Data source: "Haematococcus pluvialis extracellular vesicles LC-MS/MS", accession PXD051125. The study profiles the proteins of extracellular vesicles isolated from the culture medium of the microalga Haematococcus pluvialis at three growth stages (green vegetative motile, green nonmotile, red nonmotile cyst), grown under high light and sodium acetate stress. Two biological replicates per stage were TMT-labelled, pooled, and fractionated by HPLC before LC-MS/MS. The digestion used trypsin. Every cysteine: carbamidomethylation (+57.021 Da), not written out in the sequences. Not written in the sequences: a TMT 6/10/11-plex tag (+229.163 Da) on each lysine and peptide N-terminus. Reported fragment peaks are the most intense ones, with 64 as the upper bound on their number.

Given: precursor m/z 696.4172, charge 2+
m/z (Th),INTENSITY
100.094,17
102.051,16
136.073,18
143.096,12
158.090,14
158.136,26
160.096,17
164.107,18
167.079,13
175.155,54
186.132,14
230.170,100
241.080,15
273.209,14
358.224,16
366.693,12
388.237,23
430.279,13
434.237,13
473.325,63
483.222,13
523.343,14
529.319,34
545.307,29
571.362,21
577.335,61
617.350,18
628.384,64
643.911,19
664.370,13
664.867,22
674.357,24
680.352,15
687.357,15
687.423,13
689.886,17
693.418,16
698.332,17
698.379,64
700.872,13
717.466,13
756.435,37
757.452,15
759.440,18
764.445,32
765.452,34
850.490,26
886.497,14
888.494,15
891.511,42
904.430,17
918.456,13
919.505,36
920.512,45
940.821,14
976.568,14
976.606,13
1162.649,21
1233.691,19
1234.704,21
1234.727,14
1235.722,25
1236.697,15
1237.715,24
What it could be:
1) DALVAGYPK [almost certain, 99%]
PTMs: only the fixed ones; Chemical formula: C59[13C]8H108N12[15N]2O17; Theoretical neutral mass: 1390.8226 Da; Matched intensity: 32%; Bond coverage: 6 of 8; Measured neutral mass: 1390.820 Da
Peak annotations: 230.170 = cleaved tag | 628.384 = b4 | 473.325 = y2 | 891.511 = a7 | 756.435 = b6 | 919.505 = b7 | 529.319 = b3 | 764.445 = y5 | 388.237 = a2 | 136.073 = immonium Y | 693.418 = y4 | 687.423 = prec-H2O(2+) | 976.606 = y7